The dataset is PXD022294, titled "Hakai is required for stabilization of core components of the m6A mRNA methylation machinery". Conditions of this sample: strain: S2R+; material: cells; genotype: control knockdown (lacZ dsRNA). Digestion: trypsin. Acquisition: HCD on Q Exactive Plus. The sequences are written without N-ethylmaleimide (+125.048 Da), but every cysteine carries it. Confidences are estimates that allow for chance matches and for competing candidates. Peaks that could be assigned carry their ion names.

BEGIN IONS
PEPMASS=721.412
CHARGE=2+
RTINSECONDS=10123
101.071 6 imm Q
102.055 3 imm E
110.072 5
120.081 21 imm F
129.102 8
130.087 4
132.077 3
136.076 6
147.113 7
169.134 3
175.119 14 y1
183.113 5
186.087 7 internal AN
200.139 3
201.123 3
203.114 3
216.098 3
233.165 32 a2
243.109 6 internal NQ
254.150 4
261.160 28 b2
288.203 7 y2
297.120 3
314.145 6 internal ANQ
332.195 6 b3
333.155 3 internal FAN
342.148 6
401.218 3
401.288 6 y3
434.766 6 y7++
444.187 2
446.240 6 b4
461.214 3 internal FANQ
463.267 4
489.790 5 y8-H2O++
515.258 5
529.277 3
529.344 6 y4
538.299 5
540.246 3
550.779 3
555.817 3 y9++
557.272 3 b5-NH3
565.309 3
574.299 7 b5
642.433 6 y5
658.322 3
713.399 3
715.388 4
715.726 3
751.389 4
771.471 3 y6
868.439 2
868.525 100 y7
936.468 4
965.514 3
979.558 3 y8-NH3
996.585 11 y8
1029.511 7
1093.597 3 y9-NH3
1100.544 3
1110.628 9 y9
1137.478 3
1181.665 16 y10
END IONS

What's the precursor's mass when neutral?
Multiplying (m/z − 1.00728) by 2 gives a neutral mass of 1440.809 Da.

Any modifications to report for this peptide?
No.

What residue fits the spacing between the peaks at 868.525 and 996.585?
The observed gap, 128.060, agrees with the residue mass of glutamine (Q), 128.059.

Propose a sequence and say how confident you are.
LFANQPELQILR
Posterior probability: 0.99

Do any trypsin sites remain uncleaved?
No site was missed.

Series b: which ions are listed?
b2, b3, b4 and b5.